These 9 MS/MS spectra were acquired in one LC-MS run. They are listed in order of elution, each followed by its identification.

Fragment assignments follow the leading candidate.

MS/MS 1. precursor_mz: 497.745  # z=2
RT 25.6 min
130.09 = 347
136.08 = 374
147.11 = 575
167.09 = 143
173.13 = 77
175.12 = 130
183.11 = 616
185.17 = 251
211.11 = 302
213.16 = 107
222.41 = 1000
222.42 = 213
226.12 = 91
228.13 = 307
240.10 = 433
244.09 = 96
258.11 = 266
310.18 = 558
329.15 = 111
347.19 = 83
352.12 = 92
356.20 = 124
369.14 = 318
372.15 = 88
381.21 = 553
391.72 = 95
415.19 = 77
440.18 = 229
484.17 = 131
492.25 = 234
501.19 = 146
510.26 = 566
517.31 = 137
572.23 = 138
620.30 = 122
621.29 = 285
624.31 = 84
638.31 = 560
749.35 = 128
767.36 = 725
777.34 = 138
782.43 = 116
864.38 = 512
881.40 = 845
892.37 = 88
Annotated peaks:
| m/z | ion |
|---|---|
| 147.11 | y1 |
| 310.18 | y2 |
| 381.21 | y3 |
| 510.26 | y4 |
| 638.31 | y5 |
| 767.36 | y6 |
| 881.40 | y7 |
| 228.13 | b2 |
| 130.09 | y1-NH3 |
| 492.25 | y4-H2O |
| 620.30 | y5-H2O |
| 621.29 | y5-NH3 |
| 749.35 | y6-H2O |
| 864.38 | y7-NH3 |
| 211.11 | b2-NH3 |
| 240.10 | int(EQ-H2O) |
| 244.09 | int(NE) |
| 258.11 | int(EQ) |
| 329.15 | int(QEA) |
| 372.15 | int(NEQ) |
| 501.19 | int(NEQE) |
| 136.08 | immonium Y |
Call: LNEQEAYK (almost certain)

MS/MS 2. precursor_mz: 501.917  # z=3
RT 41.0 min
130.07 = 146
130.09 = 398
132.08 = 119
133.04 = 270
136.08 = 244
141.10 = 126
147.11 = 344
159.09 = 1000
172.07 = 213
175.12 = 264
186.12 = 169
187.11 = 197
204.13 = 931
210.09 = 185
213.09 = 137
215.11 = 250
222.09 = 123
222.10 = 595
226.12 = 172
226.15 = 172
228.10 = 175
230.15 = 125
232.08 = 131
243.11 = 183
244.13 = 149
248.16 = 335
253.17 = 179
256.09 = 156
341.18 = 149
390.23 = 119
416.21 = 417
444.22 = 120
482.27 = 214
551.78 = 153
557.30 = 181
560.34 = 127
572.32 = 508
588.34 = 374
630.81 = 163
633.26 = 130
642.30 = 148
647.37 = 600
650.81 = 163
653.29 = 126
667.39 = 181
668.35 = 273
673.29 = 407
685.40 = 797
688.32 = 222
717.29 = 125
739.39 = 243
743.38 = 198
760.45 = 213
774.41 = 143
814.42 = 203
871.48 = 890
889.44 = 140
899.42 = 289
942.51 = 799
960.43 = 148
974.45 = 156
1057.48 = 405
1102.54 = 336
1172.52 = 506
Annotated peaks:
| m/z | ion |
|---|---|
| 147.11 | y1 |
| 204.13 | y2 |
| 416.21 | y4 |
| 572.32 | y5 |
| 685.40 | y6 |
| 871.48 | y7 |
| 942.51 | y8 |
| 1102.54 | y9 |
| 551.78 | y9^2 |
| 630.81 | y11^2 |
| 688.32 | y12^2 |
| 244.13 | b2 |
| 633.26 | b6 |
| 650.81 | b11^2 |
| 130.09 | y1-NH3 |
| 186.12 | y2-H2O |
| 187.11 | y2-NH3 |
| 667.39 | y6-H2O |
| 226.12 | b2-H2O |
| 642.30 | b11-NH3^2 |
| 213.09 | int(PD) |
| 232.08 | int(C(cam)A) |
| 482.27 | int(LRPD) |
| 133.04 | immonium C(cam) |
| 159.09 | immonium W |
Call: KDGTC(cam)AWLRPDGK (almost certain)

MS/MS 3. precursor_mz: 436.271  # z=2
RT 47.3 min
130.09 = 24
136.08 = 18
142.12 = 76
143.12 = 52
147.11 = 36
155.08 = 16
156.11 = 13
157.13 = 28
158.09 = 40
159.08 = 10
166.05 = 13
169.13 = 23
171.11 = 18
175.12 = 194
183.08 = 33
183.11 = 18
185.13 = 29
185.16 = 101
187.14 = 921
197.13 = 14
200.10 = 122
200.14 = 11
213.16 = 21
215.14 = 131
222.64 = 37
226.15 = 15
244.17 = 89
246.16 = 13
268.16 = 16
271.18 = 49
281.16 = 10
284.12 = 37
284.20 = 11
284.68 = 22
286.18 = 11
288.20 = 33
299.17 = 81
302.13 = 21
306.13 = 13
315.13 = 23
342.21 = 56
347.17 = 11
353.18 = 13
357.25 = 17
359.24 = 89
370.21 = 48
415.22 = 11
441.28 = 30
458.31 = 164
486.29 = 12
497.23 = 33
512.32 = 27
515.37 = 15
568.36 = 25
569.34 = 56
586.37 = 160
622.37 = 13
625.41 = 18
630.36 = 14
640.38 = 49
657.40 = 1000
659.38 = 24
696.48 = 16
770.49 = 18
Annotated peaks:
| m/z | ion |
|---|---|
| 175.12 | y1 |
| 288.20 | y2 |
| 359.24 | y3 |
| 458.31 | y4 |
| 586.37 | y5 |
| 657.40 | y6 |
| 770.49 | y7 |
| 215.14 | b2 |
| 286.18 | b3 |
| 158.09 | y1-NH3 |
| 271.18 | y2-NH3 |
| 342.21 | y3-NH3 |
| 441.28 | y4-NH3 |
| 569.34 | y5-NH3 |
| 640.38 | y6-NH3 |
| 197.13 | b2-H2O |
| 268.16 | b3-H2O |
| 187.14 | a2 |
| 143.12 | int(VA-CO) |
| 157.13 | int(IA-CO) |
| 171.11 | int(VA) |
| 185.13 | int(IA) |
| 200.10 | int(AQ) |
| 284.20 | int(VAL) |
| 299.17 | int(AQV) |
| 370.21 | int(AQVA) |
Call: TIAQVALR (almost certain)

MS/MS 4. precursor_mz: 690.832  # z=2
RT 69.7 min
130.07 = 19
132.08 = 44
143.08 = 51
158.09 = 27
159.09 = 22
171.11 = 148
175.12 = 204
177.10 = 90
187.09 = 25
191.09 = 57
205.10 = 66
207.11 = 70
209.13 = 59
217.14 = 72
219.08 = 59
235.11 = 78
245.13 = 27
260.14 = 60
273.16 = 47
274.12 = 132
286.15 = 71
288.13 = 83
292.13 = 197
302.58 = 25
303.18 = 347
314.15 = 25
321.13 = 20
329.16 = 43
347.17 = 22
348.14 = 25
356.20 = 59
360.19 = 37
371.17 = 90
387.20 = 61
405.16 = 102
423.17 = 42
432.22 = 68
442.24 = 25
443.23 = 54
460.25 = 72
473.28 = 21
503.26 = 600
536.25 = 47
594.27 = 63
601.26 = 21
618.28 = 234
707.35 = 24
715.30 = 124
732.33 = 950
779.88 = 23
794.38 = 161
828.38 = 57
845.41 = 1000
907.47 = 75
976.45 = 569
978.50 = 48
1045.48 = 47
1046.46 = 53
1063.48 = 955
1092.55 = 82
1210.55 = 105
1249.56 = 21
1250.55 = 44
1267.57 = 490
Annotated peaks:
| m/z | ion |
|---|---|
| 175.12 | y1 |
| 303.18 | y2 |
| 432.22 | y3 |
| 503.26 | y4 |
| 618.28 | y5 |
| 732.33 | y6 |
| 845.41 | y7 |
| 976.45 | y8 |
| 1063.48 | y9 |
| 1210.55 | y10 |
| 1267.57 | y11 |
| 171.11 | b2 |
| 536.25 | b5 |
| 158.09 | y1-NH3 |
| 286.15 | y2-NH3 |
| 601.26 | y5-NH3 |
| 715.30 | y6-NH3 |
| 828.38 | y7-NH3 |
| 1045.48 | y9-H2O |
| 1046.46 | y9-NH3 |
| 1249.56 | y11-H2O |
| 1250.55 | y11-NH3 |
| 387.20 | b4-H2O |
| 177.10 | int(GF-CO) |
| 191.09 | int(SM-CO) |
| 205.10 | int(GF) |
| 207.11 | int(FS-CO) |
| 217.14 | int(MI-CO) |
| 219.08 | int(SM) |
| 235.11 | int(FS) |
| 245.13 | int(MI) |
| 274.12 | int(GFS-H2O) |
| 292.13 | int(GFS) |
| 423.17 | int(GFSM) |
Call: IGFSMINDAEQR (almost certain)

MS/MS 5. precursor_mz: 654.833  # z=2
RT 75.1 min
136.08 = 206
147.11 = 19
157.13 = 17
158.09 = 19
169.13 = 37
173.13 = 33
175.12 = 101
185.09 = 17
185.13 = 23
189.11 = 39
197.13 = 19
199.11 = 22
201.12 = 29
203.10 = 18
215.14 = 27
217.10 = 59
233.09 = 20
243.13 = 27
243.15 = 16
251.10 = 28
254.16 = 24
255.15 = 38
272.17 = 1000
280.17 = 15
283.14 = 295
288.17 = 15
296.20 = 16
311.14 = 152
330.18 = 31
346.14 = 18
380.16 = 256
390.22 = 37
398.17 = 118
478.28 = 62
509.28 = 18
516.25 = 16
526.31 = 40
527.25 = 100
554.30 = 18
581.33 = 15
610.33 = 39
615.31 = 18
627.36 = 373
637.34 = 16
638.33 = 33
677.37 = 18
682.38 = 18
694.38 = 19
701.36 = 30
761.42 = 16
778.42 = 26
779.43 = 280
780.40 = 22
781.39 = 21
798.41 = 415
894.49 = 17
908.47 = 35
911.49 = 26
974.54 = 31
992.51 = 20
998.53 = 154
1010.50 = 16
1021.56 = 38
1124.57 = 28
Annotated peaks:
| m/z | ion |
|---|---|
| 175.12 | y1 |
| 272.17 | y2 |
| 701.36 | y6 |
| 798.41 | y7 |
| 911.49 | y8 |
| 998.53 | y9 |
| 311.14 | b2 |
| 398.17 | b3 |
| 158.09 | y1-NH3 |
| 254.16 | y2-H2O |
| 255.15 | y2-NH3 |
| 780.40 | y7-H2O |
| 781.39 | y7-NH3 |
| 380.16 | b3-H2O |
| 283.14 | a2 |
| 173.13 | int(SL-CO) |
| 185.09 | int(PS) |
| 201.12 | int(SL) |
| 233.09 | int(YS-H2O) |
| 251.10 | int(YS) |
| 527.25 | int(PSLND) |
| 136.08 | immonium Y |
Call: FYSLPSLNDPR (almost certain)

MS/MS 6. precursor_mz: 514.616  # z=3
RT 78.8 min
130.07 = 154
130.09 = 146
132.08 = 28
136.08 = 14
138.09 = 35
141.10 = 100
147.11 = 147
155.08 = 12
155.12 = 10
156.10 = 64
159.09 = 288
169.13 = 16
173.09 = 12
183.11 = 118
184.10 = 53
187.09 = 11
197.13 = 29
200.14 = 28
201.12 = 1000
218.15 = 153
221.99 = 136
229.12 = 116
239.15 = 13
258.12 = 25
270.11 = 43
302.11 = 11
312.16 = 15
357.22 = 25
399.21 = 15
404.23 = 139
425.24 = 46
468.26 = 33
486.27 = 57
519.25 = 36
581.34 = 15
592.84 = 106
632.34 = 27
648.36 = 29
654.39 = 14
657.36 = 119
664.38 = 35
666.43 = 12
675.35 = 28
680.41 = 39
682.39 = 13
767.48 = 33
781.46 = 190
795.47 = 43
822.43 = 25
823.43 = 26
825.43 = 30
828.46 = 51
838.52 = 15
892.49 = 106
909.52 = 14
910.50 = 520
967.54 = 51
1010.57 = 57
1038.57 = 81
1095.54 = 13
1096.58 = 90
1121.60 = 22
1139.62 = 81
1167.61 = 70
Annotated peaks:
| m/z | ion |
|---|---|
| 147.11 | y1 |
| 218.15 | y2 |
| 404.23 | y3 |
| 519.25 | y4 |
| 632.34 | y5 |
| 828.46 | y7 |
| 592.84 | y10^2 |
| 657.36 | y11^2 |
| 229.12 | b2 |
| 910.50 | b8 |
| 130.09 | y1-NH3 |
| 200.14 | y2-H2O |
| 967.54 | y8-NH3 |
| 648.36 | y11-H2O^2 |
| 892.49 | b8-H2O |
| 201.12 | a2 |
| 169.13 | int(PV-CO) |
| 197.13 | int(PV) |
| 258.12 | int(WA) |
| 302.11 | int(DW) |
| 357.22 | int(TVR) |
| 425.24 | int(PVID) |
| 486.27 | int(ETVR) |
| 159.09 | immonium W |
Call: DLETVRPVIDWAK (almost certain)

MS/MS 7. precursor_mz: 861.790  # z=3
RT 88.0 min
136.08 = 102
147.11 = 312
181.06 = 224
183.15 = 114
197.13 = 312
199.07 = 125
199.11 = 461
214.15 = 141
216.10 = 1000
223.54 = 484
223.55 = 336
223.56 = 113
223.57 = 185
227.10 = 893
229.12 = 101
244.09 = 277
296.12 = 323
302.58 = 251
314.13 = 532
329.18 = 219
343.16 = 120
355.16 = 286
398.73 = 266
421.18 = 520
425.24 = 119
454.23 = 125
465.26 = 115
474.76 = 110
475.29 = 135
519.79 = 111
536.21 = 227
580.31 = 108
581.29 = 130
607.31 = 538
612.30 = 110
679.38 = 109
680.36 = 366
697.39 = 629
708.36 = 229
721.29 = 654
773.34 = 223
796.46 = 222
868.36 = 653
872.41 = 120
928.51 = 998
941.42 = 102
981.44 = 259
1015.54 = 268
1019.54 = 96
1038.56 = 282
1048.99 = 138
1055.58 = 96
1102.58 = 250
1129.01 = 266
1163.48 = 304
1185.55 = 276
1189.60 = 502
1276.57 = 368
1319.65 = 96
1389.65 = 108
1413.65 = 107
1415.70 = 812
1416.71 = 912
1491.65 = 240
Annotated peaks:
| m/z | ion |
|---|---|
| 147.11 | y1 |
| 475.29 | y5 |
| 928.51 | y9 |
| 1015.54 | y10 |
| 1102.58 | y11 |
| 1189.60 | y12 |
| 1415.70 | y14 |
| 708.36 | y14^2 |
| 697.39 | b6 |
| 796.46 | b7 |
| 1055.58 | b10 |
| 580.31 | b5-H2O |
| 581.29 | b5-NH3 |
| 679.38 | b6-H2O |
| 680.36 | b6-NH3 |
| 214.15 | a2 |
| 296.12 | int(PES-H2O) |
| 314.13 | int(PES) |
| 329.18 | int(VSAA) |
| 343.16 | int(DQV) |
| 355.16 | int(PEQ) |
| 454.23 | int(PEQV) |
| 612.30 | int(PEQVSA) |
| 1416.71 | y14 13C |
Call: QLIDQVVSTALPESSSPEQVSAAVK (highly likely)

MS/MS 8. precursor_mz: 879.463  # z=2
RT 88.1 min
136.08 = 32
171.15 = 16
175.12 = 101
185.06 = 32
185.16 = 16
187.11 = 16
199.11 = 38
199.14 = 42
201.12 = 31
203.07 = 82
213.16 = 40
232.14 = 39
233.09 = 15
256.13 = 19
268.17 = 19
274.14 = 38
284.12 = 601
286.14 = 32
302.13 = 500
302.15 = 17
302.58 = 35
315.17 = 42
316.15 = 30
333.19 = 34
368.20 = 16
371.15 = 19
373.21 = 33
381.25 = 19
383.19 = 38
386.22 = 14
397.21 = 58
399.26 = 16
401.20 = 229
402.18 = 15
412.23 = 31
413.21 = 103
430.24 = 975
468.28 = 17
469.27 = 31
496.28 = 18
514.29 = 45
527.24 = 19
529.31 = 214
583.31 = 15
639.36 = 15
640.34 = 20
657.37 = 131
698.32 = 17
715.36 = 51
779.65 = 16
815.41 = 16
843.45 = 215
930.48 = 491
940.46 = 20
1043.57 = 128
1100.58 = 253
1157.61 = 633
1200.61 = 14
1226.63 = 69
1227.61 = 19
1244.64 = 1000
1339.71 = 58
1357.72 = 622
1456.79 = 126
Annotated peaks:
| m/z | ion |
|---|---|
| 175.12 | y1 |
| 232.14 | y2 |
| 333.19 | y3 |
| 430.24 | y4 |
| 529.31 | y5 |
| 657.37 | y6 |
| 843.45 | y7 |
| 930.48 | y8 |
| 1043.57 | y9 |
| 1100.58 | y10 |
| 1157.61 | y11 |
| 1244.64 | y12 |
| 1357.72 | y13 |
| 1456.79 | y14 |
| 203.07 | b2 |
| 302.13 | b3 |
| 401.20 | b4 |
| 514.29 | b5 |
| 715.36 | b8 |
| 412.23 | y4-H2O |
| 413.21 | y4-NH3 |
| 639.36 | y6-H2O |
| 1226.63 | y12-H2O |
| 1227.61 | y12-NH3 |
| 1339.71 | y13-H2O |
| 185.06 | b2-H2O |
| 284.12 | b3-H2O |
| 383.19 | b4-H2O |
| 496.28 | b5-H2O |
| 583.31 | b6-H2O |
| 274.14 | a3 |
| 373.21 | a4 |
| 171.15 | int(VV-CO) |
| 185.16 | int(VL-CO) |
| 187.11 | int(SV) |
| 199.11 | int(PT) |
| 199.14 | int(VV) |
| 201.12 | int(LS) |
| 213.16 | int(VL) |
| 256.13 | int(PTG) |
| 315.17 | int(LSGG) |
| 399.26 | int(SVVL) |
| 402.18 | int(SWQ) |
Call: DSVVLSGGLSWQVPTGR (almost certain)

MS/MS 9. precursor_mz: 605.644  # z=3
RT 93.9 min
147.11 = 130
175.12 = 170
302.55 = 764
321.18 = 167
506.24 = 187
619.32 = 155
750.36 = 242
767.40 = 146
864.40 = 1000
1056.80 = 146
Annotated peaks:
| m/z | ion |
|---|---|
| 147.11 | y1 |
| 321.18 | y3 |
| 767.40 | y7 |
| 506.24 | b4 |
| 619.32 | b5 |
| 750.36 | b6 |
| 864.40 | b7 |
Call: FRSDLMNIAMTTLSSK (highly likely)

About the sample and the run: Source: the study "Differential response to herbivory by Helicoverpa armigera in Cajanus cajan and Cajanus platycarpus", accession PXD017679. Sample organism: Cajanus cajan. Experimental condition: material: leaf. Protease: trypsin. The mass spectrometer used for acquisition was Q Exactive HF.